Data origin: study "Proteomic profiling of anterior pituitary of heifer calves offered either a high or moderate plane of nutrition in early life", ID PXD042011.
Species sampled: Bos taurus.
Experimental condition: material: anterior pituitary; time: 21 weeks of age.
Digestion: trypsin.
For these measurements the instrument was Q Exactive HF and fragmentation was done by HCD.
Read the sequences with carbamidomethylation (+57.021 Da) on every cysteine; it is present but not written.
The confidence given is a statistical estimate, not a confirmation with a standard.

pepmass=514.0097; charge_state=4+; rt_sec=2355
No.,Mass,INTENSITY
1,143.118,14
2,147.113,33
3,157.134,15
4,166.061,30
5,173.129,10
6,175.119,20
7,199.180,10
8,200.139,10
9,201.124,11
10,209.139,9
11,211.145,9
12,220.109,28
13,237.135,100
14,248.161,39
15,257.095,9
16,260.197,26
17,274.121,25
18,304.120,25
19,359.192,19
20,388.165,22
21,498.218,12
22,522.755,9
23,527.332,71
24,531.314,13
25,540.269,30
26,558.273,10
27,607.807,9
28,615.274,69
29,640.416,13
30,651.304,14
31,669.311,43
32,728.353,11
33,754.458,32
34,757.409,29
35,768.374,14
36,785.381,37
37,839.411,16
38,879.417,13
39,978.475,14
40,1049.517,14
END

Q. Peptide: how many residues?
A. The peptide is 18 residues long.

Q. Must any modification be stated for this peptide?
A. None.

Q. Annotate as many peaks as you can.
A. 147.113 (y_1), 209.139 (a_2), 237.135 (b_2), 248.161 (y_2), 359.192 (y_3-H2O), 522.755 (b_9++), 540.269 (y_4), 558.273 (b_10++), 607.807 (b_11++), 651.304 (y_5-H2O), 669.311 (y_5), 768.374 (y_6), 839.411 (y_7)

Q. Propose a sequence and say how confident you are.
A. VHPNSVHICAVAVEYETK
Conf.: 99%
Looks chimeric with: REVDDLGPEVGDIK, 3+, precursor 514.60. Ions: 260.197 (y_2), 531.314 (y_5), 615.274 (b_5), 728.353 (b_6), 757.409 (y_7), 785.381 (b_7)